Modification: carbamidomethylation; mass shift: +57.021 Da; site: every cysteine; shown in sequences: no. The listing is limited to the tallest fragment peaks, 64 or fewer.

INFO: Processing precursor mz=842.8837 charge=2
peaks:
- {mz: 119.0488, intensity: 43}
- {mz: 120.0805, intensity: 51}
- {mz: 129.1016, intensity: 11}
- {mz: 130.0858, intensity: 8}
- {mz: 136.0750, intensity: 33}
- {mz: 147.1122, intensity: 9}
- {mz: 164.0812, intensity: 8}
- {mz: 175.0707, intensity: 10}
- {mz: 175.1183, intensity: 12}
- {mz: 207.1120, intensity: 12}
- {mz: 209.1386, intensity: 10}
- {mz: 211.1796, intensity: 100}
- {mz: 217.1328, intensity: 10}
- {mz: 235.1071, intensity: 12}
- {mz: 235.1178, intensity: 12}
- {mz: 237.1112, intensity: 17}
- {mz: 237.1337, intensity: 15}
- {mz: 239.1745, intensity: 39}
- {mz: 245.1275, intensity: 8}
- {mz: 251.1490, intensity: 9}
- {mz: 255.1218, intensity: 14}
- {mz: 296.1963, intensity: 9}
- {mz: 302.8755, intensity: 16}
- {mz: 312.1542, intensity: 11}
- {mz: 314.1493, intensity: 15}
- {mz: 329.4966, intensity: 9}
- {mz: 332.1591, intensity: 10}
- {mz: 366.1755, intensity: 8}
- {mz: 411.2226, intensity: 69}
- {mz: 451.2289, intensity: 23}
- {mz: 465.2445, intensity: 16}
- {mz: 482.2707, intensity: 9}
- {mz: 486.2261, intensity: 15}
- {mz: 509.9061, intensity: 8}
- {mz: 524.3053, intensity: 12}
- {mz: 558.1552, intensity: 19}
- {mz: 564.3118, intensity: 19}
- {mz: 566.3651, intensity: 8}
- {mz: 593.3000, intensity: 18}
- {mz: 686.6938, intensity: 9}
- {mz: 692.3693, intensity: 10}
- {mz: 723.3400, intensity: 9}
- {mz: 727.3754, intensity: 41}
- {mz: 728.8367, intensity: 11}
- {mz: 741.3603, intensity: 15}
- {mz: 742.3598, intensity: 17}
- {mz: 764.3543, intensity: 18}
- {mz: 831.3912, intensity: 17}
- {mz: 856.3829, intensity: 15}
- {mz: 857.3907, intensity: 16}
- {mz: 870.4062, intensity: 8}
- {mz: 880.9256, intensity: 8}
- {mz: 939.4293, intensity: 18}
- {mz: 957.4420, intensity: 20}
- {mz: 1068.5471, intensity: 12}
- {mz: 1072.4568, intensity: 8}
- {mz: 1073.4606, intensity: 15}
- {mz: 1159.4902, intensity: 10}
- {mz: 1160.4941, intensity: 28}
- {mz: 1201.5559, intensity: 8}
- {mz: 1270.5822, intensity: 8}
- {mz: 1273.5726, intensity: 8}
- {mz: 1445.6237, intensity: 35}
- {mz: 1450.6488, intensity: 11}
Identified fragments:
120.0805 immonium F
957.4420 b8
939.4293 b8-H2O
1073.4606 y10-NH3
251.1490 b2
723.3400 b6
870.4062 b7
1201.5559 b10
1072.4568 y10-H2O
1270.5822 b11-H2O
Best hit: LHTQDQFSPFSFSSG
Certainty: 0.80
Other possibilities: n/a

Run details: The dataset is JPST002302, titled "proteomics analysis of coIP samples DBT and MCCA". Source species: Mus musculus. Sample details: genotype: wild type; treatment: anti-MCCA antibody pull-down. Cleavage enzyme: trypsin. Spectra were acquired by HCD fragmentation; the instrument was Q Exactive.